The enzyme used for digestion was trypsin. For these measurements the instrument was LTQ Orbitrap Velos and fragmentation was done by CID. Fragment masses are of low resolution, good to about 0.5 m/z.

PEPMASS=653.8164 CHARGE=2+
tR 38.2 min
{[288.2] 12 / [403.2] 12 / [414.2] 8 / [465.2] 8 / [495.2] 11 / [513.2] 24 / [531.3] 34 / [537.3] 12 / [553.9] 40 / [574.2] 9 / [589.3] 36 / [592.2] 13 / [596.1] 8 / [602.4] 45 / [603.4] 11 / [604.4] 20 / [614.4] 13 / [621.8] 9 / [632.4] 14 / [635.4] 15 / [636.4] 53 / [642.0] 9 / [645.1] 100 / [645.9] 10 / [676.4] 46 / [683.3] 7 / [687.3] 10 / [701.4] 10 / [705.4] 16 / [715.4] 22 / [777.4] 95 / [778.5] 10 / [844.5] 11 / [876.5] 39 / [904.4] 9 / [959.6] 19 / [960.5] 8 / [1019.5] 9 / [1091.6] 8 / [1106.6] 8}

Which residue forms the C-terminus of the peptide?
Arginine, written R.

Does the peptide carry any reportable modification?
Yes. Modification list: oxidation on M3.

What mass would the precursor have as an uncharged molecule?
Computed: 1305.618 Da. Method: (m/z − 1.00728) × 2.

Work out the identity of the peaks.
288.2  y2 +LR
403.2  y3 +D
531.3  y4 +Q
602.4  y5 +A
715.4  y6 +I
844.5  y7 +E
959.6  y8 +D
1106.6  y9 +M(ox)
553.9  y9++
604.4  y10++ +T
592.2  b5
705.4  b6 +I
904.4  b8 +AQ
1019.5  b9 +D
513.2  y4-H2O
574.2  b5-H2O
687.3  b6-H2O
645.1  parent-H2O++
603.4  y5 M+1
960.5  y8 M+1

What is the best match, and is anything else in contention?
1. VTM(ox)DEIAQDLR, probability 0.99

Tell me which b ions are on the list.
b5, b6, b8 and b9.

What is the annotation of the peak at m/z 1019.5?
Peak at m/z 1019.5, assigned b9: the first 9 residues (VTMDEIAQD), charge 1+.